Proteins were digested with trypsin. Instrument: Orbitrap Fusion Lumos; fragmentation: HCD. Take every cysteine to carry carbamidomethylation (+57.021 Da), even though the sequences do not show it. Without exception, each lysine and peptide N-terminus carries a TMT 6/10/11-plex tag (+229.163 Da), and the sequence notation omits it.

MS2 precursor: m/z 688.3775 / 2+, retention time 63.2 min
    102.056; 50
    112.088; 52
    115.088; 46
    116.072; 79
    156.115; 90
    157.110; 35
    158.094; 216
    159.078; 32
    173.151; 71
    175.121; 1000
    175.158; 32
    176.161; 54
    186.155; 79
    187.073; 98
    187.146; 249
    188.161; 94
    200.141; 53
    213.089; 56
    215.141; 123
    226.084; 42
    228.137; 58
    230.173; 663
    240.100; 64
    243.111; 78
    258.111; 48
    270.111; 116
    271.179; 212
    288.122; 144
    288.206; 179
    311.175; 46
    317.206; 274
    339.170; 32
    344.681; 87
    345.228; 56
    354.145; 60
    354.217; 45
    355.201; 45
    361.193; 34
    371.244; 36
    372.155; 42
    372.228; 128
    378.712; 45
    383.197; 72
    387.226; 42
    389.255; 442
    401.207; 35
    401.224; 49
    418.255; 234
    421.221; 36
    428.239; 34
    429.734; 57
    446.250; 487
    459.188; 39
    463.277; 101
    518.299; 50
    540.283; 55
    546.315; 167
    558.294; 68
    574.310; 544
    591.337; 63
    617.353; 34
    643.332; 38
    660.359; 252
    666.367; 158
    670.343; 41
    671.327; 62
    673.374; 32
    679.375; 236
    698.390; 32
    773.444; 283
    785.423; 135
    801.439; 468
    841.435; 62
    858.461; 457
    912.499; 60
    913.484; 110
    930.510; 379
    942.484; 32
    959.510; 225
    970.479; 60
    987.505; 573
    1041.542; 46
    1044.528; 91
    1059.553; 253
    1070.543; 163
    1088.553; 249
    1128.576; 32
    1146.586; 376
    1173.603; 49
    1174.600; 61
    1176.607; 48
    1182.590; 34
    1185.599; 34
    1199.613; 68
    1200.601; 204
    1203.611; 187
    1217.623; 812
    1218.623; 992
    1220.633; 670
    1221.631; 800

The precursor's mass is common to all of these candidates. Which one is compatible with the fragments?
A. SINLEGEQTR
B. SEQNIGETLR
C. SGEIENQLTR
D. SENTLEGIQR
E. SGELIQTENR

Best fit: B
Matches (b and y ions) = 3 for A, 13 for B, 5 for C, 5 for D and 3 for E.

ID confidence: very strong
What each peak is: y1 (175.121), y2 (288.206), y3 (389.255), y4 (518.299), y8 (930.510), y9 (1059.553), b1 (317.206), b2 (446.250), b3 (574.310), b5 (801.439), b6 (858.461), b7 (987.505), b8 (1088.553), y1-H2O (157.110), y1-NH3 (158.094), y2-NH3 (271.179), y3-H2O (371.244), y3-NH3 (372.228), y5-NH3 (558.294), y7-NH3 (785.423), y8-H2O (912.499), y8-NH3 (913.484), y9-H2O (1041.542), b2-H2O (428.239), b4-H2O (670.343), b4-NH3 (671.327), b6-NH3 (841.435), b7-NH3 (970.479), b8-H2O (1070.543), a2 (418.255), a3 (546.315), a5 (773.444), a7 (959.510), precursor-H2O++ (679.375), int(GE-CO) (159.078), int(GE) (187.073), int(TL-CO) (187.146), int(NI-CO) (200.141), int(TL) (215.141), int(NI) (228.137), int(EQ-H2O) (240.100), int(QN) (243.111), int(EQ) (258.111), int(GET-H2O) (270.111), int(GET) (288.122), int(EQN-H2O) (354.145), int(EQN) (372.155), int(IGET) (401.207), imm. E (102.056), imm. R-NH3 (112.088), tag ion (230.173)